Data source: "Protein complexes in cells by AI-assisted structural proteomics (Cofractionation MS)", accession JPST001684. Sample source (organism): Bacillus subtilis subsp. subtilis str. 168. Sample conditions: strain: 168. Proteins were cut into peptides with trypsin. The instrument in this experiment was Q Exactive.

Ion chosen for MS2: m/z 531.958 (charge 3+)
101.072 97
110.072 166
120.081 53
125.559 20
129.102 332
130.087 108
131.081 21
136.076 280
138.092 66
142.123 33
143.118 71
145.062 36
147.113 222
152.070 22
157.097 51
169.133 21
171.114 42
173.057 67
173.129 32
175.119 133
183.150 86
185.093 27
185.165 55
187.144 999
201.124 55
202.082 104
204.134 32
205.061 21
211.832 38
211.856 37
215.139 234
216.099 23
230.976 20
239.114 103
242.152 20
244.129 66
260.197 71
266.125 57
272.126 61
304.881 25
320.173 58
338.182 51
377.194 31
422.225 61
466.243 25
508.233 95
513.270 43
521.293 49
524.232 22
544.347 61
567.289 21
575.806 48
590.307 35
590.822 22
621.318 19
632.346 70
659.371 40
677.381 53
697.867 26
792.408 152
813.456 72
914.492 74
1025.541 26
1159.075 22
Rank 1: TLVTHQTGPDGQVIK
Chance of being right: 99%
Explained intensity: 59%
Cleavages seen: 8 of 14
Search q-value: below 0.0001
Organism: Bacillus subtilis
Neutral mass: 1592.852 Da
Residues whose order the peaks leave open: T1-L2, V3-T4, H5-Q6, G8-P9, G11-V13
Matched peaks: immonium Q 101.072, immonium H 110.072, y1-H2O 129.102, y1-NH3 130.087, internal DG-CO 145.062, y1 147.113, internal DG 173.057, internal VT-CO 173.129, a2 187.144, internal VT 201.124, b2 215.139, internal TH 239.114, y2 260.197, internal HQ 266.125, internal VTH-H2O 320.173, internal VTH 338.182, internal VTHQ 466.243, y10-NH3²⁺ 513.270, y5 544.347, y11²⁺ 590.307, y6 659.371, y8 813.456, y9 914.492, y10-NH3 1025.541